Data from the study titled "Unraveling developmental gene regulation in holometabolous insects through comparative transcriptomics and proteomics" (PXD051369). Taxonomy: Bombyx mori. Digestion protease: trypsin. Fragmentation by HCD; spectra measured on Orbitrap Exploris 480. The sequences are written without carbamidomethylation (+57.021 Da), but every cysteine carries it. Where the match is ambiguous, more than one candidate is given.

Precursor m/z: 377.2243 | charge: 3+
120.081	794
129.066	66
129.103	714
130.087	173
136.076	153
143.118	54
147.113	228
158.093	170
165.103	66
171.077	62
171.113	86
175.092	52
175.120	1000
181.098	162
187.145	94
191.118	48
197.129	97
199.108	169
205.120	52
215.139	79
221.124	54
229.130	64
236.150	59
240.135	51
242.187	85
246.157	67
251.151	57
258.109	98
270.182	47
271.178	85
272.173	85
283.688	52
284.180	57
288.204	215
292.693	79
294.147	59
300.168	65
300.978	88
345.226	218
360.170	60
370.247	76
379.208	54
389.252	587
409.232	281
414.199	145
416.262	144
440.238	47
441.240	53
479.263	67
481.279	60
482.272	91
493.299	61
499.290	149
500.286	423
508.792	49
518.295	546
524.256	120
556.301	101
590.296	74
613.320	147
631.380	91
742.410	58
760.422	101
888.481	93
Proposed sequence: LKQELETLR, 0.99
Mods: none
Order taken from the database: none
Fragment annotation: y1-NH3 at 158.09 | y1 at 175.12 | b2 at 242.19 | y2-NH3 at 271.18 | y2 at 288.20 | b3 at 370.25 | y3 at 389.25 | b4-H2O at 481.28 | b4 at 499.29 | y4-H2O at 500.29 | y8²⁺ at 508.79 | y4 at 518.30 | y5 at 631.38 | y6-H2O at 742.41 | y6 at 760.42 | y7 at 888.48